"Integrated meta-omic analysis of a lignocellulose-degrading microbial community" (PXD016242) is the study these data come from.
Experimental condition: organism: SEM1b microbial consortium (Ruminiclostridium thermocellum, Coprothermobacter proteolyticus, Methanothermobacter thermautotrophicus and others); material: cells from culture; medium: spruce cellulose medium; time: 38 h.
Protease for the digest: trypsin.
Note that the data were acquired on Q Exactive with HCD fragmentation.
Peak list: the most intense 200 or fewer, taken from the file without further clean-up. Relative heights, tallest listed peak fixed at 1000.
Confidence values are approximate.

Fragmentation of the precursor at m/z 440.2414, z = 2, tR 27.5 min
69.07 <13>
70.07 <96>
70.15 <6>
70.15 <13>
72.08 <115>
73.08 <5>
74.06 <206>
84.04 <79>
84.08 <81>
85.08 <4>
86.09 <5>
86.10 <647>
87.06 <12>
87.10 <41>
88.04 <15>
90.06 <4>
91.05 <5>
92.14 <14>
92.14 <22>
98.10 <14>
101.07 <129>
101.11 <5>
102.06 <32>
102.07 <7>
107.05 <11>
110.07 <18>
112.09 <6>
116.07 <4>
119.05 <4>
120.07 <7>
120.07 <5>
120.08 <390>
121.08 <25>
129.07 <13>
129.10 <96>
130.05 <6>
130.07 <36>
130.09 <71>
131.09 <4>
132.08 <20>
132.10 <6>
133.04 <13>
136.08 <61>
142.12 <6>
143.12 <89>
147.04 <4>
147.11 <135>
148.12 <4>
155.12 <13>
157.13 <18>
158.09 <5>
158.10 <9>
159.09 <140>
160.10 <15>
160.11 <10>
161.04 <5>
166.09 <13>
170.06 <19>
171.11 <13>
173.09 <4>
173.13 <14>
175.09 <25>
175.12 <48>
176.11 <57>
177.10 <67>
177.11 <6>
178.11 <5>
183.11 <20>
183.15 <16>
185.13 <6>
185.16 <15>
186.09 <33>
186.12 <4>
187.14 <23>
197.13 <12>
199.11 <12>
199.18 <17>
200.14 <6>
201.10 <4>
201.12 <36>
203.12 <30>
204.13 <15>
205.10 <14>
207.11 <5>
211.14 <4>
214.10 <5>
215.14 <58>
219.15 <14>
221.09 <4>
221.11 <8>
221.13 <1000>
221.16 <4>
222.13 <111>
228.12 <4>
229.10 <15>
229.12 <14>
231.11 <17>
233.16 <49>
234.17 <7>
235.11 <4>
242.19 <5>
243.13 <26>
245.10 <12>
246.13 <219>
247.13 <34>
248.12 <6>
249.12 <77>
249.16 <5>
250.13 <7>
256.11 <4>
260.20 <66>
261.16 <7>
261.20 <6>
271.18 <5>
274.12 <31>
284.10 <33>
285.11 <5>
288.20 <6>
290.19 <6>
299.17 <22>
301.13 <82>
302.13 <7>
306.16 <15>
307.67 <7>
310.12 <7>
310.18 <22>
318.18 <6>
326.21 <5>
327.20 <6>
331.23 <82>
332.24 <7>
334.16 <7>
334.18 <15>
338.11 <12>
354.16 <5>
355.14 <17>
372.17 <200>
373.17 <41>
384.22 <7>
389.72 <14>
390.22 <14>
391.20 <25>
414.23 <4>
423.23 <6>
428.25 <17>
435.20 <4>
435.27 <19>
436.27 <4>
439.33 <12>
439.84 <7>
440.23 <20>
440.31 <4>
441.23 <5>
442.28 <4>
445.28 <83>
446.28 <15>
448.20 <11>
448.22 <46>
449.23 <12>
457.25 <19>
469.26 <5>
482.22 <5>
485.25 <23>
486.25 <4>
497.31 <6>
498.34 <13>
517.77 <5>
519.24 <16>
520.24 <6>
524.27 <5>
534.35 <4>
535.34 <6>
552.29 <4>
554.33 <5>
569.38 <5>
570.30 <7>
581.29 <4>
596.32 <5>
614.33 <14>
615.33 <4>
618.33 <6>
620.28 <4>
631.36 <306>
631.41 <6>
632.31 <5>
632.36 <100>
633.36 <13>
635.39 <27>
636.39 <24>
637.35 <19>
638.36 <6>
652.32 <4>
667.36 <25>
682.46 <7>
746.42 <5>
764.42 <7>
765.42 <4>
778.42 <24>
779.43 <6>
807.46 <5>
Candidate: TFWNAIK
Confidence: very high
Competing matches: none
Mass error: +3.6 ppm | Matched intensity: 63% | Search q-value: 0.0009 | Protein: 3-oxoacyl-[acyl-carrier-protein] synthase 2 (fabF, L7VRH8) | Position in protein: 22-28 | Organism: Thermoclostridium stercorarium | Neutral mass: 878.468 Da
Assignments: 74.06 -> a1; 84.08 -> immonium K-NH3; 85.08 -> immonium K-NH3 13C; 86.10 -> immonium L/I; 87.06 -> immonium N; 87.10 -> immonium L/I 13C; 101.11 -> immonium K; 120.08 -> immonium F; 121.08 -> immonium F 13C; 129.10 -> y1-H2O; 130.09 -> y1-NH3; 131.09 -> y1-NH3 13C; 147.11 -> y1; 148.12 -> y1 13C; 157.13 -> AI-CO internal; 158.09 -> NA-CO internal; 159.09 -> immonium W; 160.10 -> immonium W 13C; 185.13 -> AI internal; 186.09 -> NA internal; 221.13 -> a2; 222.13 -> a2 13C; 231.11 -> b2-H2O; 242.19 -> y2-H2O; 249.12 -> b2; 250.13 -> b2 13C; 260.20 -> y2; 261.20 -> y2 13C; 299.17 -> NAI internal; 301.13 -> WN internal; 302.13 -> WN internal 13C; 306.16 -> FW-CO internal; 307.67 -> y5-NH3(2+); 331.23 -> y3; 332.24 -> y3 13C; 334.16 -> FW internal; 372.17 -> WNA internal; 373.17 -> WNA internal 13C; 389.72 -> y6(2+); 390.22 -> y6(2+) 13C; 428.25 -> y4-NH3; 435.20 -> b3; 445.28 -> y4; 446.28 -> y4 13C; 448.20 -> FWN internal; 485.25 -> WNAI internal; 486.25 -> WNAI internal 13C; 519.24 -> FWNA internal; 520.24 -> FWNA internal 13C; 614.33 -> y5-NH3; 615.33 -> y5-NH3 13C; 620.28 -> b5; 631.36 -> y5; 632.36 -> y5 13C; 633.36 -> y5 13C2; 778.42 -> y6; 779.43 -> y6 13C